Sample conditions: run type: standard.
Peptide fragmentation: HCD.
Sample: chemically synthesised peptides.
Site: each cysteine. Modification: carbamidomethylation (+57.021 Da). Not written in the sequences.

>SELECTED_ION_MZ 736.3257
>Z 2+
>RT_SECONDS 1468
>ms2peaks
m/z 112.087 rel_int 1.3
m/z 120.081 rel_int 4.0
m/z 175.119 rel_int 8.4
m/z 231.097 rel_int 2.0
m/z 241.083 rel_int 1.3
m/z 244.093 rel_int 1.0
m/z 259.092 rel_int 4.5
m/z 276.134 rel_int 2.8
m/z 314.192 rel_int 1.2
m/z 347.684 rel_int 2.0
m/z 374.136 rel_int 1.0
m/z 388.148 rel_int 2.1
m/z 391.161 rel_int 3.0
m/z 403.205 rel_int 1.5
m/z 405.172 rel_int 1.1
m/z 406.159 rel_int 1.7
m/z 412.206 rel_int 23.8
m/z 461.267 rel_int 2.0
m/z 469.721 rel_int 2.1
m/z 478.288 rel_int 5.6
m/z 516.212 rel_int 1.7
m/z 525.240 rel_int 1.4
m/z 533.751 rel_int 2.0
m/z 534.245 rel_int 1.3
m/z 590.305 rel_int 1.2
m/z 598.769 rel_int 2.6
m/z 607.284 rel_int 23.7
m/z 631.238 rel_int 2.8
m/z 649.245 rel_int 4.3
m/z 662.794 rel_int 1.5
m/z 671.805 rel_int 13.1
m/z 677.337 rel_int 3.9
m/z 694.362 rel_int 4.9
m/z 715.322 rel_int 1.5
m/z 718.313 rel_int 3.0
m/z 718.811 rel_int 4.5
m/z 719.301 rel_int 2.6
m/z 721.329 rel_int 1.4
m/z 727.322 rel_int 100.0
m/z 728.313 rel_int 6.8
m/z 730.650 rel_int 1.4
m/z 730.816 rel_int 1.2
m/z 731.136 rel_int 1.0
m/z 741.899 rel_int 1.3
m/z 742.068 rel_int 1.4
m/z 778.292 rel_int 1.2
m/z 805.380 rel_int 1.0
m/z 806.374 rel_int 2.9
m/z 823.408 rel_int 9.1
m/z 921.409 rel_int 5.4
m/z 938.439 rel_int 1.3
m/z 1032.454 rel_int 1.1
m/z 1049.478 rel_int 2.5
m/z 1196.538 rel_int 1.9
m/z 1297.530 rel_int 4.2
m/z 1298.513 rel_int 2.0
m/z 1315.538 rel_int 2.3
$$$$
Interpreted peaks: 727.322 [p-H2O^2], 412.206 [y6^2], 607.284 [y9^2], 671.805 [y10^2], 823.408 [y6], 175.119 [y1], 478.288 [y3], 921.409 [y7-NH3], 694.362 [y5], 259.092 [b2], 649.245 [b5], 1297.530 [b10], 120.081 [imm. F], 677.337 [y5-NH3], 391.161 [FQD internal], 806.374 [y6-NH3], 276.134 [FQ internal], 631.238 [b5-H2O], 598.769 [y9-NH3^2], 1049.478 [y8-NH3], 388.148 [b3-H2O], 469.721 [y7^2], 461.267 [y3-NH3], 533.751 [y8^2], 231.097 [a2], 347.684 [y5^2], 1196.538 [y9-NH3], 516.212 [b4-H2O], 406.159 [b3], 403.205 [y6-H2O^2], 662.794 [y10-H2O^2], 525.240 [y8-NH3^2], 938.439 [y7], 112.087 [imm. R-NH3], 241.083 [b2-H2O], 590.305 [y4-NH3], 778.292 [b6], 314.192 [y2-NH3], 244.093 [QD internal]
Best candidate: EEFQDESEFRR
Est. probability: 99%
Precursor mass error: -0.5 ppm; Cleavages seen: 8 of 10; Neutral mass: 1470.637 Da; Residues whose order the peaks leave open: S7-E8, F9-R10